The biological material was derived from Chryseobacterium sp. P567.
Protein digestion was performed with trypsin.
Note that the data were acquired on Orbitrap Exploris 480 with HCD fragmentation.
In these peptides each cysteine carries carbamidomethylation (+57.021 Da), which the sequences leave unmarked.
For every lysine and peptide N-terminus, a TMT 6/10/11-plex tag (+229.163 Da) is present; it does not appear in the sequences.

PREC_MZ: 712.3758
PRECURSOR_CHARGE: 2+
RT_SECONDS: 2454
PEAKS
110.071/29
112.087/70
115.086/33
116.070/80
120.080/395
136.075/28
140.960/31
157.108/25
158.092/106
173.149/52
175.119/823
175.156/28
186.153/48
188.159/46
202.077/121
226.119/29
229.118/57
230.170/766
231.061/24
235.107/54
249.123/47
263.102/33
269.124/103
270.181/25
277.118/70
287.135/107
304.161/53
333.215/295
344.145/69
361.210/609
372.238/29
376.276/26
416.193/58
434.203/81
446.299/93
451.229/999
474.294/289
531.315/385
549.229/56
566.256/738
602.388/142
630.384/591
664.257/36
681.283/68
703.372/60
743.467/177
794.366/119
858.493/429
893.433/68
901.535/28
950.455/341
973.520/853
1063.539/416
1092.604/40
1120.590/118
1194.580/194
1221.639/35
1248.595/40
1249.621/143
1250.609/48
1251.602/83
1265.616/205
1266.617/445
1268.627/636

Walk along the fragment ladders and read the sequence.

The precursor appears at m/z 712.3758 with charge 2+; its neutral mass is 1422.737 Da.

y-ion ladder, read starting at the C-terminus, from H2O plus a proton (19.018):
y1 175.119: +156.101 = R
y2 304.161: +129.042 = E
y3 451.229: +147.068 = F
y4 566.256: +115.027 = D
y5 681.283: +115.027 = D
y6 794.366: +113.083 = L/I
y7 893.433: +99.067 = V
y8 950.455: +57.022 = G
y9 1063.539: +113.084 = L/I
MH+ exceeds the last y ion by 360.21, corresponding to M with the terminal +229.16

b ions read from the N-terminal end; the starting point is a proton (1.007):
b1 361.210: +360.203 = M with the terminal +229.16
b2 474.294: +113.084 = L/I
b3 531.315: +57.021 = G
b4 630.384: +99.069 = V
b5 743.467: +113.083 = L/I
b6 858.493: +115.026 = D
b7 973.520: +115.027 = D
b8 1120.590: +147.070 = F
b9 1249.621: +129.031 = E
Last b ion to MH+ minus water: 156.11 = R

The peptide comes out as MLGVLDDFER, calculated mass 1422.738 Da. The ladders do not distinguish L from I.

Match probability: 99%
Annotation:
- 175.119: y1
- 304.161: y2
- 451.229: y3
- 566.256: y4
- 681.283: y5
- 794.366: y6
- 893.433: y7
- 950.455: y8
- 1063.539: y9
- 361.210: b1
- 474.294: b2
- 531.315: b3
- 630.384: b4
- 743.467: b5
- 858.493: b6
- 973.520: b7
- 1120.590: b8
- 1249.621: b9
- 157.108: y1-H2O
- 158.092: y1-NH3
- 287.135: y2-NH3
- 434.203: y3-NH3
- 549.229: y4-NH3
- 664.257: y5-NH3
- 333.215: a1
- 446.299: a2
- 602.388: a4
- 1221.639: a9
- 703.372: precursor-H2O^2
- 229.118: internal-LD
- 231.061: internal-DD
- 235.107: internal-DF-CO
- 249.123: internal-FE-CO
- 263.102: internal-DF
- 270.181: internal-LGV
- 277.118: internal-FE
- 344.145: internal-LDD
- 112.087: Imm-R-NH3
- 120.080: Imm-F
- 230.170: whole tag